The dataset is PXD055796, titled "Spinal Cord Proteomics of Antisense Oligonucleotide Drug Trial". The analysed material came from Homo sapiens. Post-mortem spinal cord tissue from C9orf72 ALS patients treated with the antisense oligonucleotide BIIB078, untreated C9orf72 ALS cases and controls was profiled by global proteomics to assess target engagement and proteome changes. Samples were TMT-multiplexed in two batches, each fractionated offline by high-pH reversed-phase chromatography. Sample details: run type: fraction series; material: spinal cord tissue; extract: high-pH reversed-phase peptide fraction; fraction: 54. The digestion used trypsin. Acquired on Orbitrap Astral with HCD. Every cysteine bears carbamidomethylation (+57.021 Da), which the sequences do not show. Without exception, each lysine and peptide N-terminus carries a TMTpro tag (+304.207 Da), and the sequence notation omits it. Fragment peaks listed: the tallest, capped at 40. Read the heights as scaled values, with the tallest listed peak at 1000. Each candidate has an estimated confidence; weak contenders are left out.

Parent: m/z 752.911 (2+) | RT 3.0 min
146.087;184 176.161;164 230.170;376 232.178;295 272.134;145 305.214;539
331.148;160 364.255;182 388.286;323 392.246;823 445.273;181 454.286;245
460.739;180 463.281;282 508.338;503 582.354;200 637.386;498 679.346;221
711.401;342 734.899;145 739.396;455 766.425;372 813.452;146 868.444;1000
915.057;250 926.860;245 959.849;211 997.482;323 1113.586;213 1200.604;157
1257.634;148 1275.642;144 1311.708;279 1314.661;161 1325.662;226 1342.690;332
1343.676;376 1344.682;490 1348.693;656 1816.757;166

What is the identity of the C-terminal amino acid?
K (lysine).

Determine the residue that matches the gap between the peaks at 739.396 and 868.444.
Gap: 129.048 | Match: glutamate (E) | Residue mass: 129.043

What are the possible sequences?
#1 SAFEEEGK 0.99

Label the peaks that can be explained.
whole tag = 305.21 | a1 = 364.26 | b1 = 392.25 | b2-H2O = 445.27 | b2 = 463.28 | y2 = 508.34 | a3 = 582.35 | y3 = 637.39 | a4 = 711.40 | b4 = 739.40 | y4 = 766.43 | b5 = 868.44 | b6 = 997.48 | y7 = 1113.59

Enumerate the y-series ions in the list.
y2, y3, y4 and y7.